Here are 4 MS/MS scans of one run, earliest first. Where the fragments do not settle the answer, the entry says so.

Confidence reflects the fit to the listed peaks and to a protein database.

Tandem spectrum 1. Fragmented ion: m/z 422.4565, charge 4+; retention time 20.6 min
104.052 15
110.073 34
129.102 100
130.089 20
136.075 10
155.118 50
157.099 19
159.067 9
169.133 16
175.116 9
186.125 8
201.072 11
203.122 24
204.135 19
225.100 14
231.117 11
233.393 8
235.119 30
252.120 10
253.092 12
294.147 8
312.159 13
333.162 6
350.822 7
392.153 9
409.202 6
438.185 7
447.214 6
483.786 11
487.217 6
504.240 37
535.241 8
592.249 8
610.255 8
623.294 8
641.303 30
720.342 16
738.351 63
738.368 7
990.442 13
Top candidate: GVVMNPVDHPHGGGEGK
Confidence: strong, 90%
Source protein: Large ribosomal subunit protein uL2 (rplB, Q8NT05) | Position in protein: 223-239 | Species: Corynebacterium glutamicum | Precursor neutral mass: 1685.797 Da
Peak annotations: 104.05 [immonium M] | 110.07 [immonium H] | 129.10 [a2] | 130.09 [y1-NH3] | 157.10 [b2] | 186.13 [y2-H2O] | 203.12 [VM-CO internal] | 204.14 [y2] | 225.10 [DH-CO internal] | 231.12 [VM internal] | 235.12 [HP internal] | 253.09 [DH internal] | 312.16 [PVD internal] | 447.21 [y5] | 487.22 [y6-NH3] | 504.24 [y6] | 623.29 [y7-H2O] | 641.30 [y7] | 720.34 [y8-H2O] | 738.35 [y8] | 990.44 [y10]

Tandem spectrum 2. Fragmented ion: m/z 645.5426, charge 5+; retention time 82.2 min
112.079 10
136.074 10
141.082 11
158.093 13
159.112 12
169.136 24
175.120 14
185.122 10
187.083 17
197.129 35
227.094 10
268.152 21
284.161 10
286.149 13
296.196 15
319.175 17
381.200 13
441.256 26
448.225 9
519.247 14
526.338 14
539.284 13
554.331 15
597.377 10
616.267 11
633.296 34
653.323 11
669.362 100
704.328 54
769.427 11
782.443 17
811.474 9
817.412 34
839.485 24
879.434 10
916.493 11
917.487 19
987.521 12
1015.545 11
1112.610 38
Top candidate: GRAVGIDLGTTNSVVSVLEGGEPVVIANAEGSR
Confidence: strong, 90%
Source protein: Chaperone protein DnaK (dnaK, Q8NLY6) | Position in protein: 2-34 | Species: Corynebacterium glutamicum | Precursor neutral mass: 3222.677 Da
Peak annotations: 158.09 [y1-NH3] | 175.12 [y1] | 197.13 [PV internal] | 296.20 [PVV internal] | 319.18 [y3] | 441.26 [b5] | 519.25 [y5] | 554.33 [b6] | 616.27 [y6-NH3] | 633.30 [y6] | 669.36 [b7] | 704.33 [y7] | 782.44 [b8] | 811.47 [a9] | 817.41 [y8] | 839.49 [b9] | 916.49 [y9] | 1015.55 [y10] | 1112.61 [y11]

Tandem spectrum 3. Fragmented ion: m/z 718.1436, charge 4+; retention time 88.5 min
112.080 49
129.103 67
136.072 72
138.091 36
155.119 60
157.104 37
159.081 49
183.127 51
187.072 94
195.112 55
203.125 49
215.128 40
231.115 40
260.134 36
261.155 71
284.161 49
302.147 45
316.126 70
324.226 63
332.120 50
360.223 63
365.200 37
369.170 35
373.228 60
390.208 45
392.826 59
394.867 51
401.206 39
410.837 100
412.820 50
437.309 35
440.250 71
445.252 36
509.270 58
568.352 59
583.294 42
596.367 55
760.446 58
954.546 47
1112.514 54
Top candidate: VMQSGKPLLIISEDVEGEALSTLVVNK
Confidence: weak, 60%
Precursor neutral mass: 2868.545 Da
Peak annotations: 129.10 [y1-H2O] | 231.12 [b2] | 261.16 [y2] | 360.22 [y3] | 760.45 [y7] | 954.55 [b9]

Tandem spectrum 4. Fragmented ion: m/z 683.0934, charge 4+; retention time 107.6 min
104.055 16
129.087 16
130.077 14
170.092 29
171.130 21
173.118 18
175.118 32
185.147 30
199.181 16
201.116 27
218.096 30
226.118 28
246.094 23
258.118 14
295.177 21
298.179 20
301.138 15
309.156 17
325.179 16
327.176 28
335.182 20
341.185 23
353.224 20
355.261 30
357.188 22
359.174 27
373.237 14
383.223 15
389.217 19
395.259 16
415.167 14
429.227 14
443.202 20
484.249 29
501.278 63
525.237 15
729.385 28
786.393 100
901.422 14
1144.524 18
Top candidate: NMITGAAQMDGAILVVAATDGPMPQTR
Confidence: strong, 90%
Source protein: Elongation factor Tu (tuf, P42439) | Position in protein: 93-119 | Species: Corynebacterium glutamicum | Precursor neutral mass: 2728.344 Da
Peak annotations: 104.06 [immonium M] | 175.12 [y1] | 218.10 [a2] | 226.12 [PQ internal] | 246.09 [b2] | 359.17 [b3] | 443.20 [b4-NH3] | 484.25 [y4-NH3] | 501.28 [y4] | 729.39 [y6] | 786.39 [y7] | 901.42 [y8] | 1144.52 [y11]

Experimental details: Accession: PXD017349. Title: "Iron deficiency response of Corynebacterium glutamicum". Sample: Corynebacterium glutamicum ATCC 13032. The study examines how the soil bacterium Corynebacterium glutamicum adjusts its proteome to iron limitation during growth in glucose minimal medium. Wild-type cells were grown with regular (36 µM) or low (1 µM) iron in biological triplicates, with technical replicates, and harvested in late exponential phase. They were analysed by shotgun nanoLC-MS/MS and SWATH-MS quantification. The sample: strain: ATCC 13032; genotype: wild type; material: cells; medium: glucose minimal medium; time: late exponential phase; treatment: regular iron; dose: 36 µM iron. Digestion of the proteins employed trypsin. MS instrument: TripleTOF 6600.